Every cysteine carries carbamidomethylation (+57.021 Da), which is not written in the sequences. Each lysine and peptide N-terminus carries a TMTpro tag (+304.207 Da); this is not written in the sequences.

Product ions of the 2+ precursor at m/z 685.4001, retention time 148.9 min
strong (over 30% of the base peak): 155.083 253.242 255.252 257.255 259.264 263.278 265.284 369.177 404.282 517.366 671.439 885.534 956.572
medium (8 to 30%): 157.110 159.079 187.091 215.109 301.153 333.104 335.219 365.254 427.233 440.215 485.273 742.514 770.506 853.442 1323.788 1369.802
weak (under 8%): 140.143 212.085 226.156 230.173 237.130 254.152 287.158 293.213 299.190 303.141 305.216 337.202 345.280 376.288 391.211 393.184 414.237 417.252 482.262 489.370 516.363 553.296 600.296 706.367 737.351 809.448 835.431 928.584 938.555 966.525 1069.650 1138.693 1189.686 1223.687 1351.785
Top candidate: VLPGVDALS(-18.01)NV
Certainty: probable
Calculated monoisotopic mass: 1368.7938 Da
Backbone bonds with an ion: 8 of 10
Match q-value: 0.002
Measured neutral mass: 1368.786 Da
Ions assigned: PGV internal = 254.152; y3 = 301.153; cleaved tag = 305.216; PGVD internal = 369.177; a1 = 376.288; b1 = 404.282; y4 = 414.237; PGVDA internal = 440.215; y5 = 485.273; a2 = 489.370; b2 = 517.366; PGVDAL internal = 553.296; y6 = 600.296; b4 = 671.439; a5 = 742.514; b5 = 770.506; y9-H2O = 835.431; y9 = 853.442; b6 = 885.534; b7-H2O = 938.555; b7 = 956.572; y10 = 966.525; b8 = 1069.650; b9 = 1138.693; parent = 1369.802

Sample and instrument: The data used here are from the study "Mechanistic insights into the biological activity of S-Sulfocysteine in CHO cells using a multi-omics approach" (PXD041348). Taxonomy: Cricetulus griseus. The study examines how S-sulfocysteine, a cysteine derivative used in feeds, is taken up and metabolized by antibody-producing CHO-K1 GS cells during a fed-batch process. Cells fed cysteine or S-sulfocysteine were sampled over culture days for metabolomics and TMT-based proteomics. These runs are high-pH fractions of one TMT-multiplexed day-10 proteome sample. Sample details: run type: fraction series; strain: CHO-K1 GS; material: cells; extract: tryptic peptides, high pH reversed-phase fraction; fraction: fraction 3. Digestion: trypsin. Acquisition instrument: timsTOF Pro.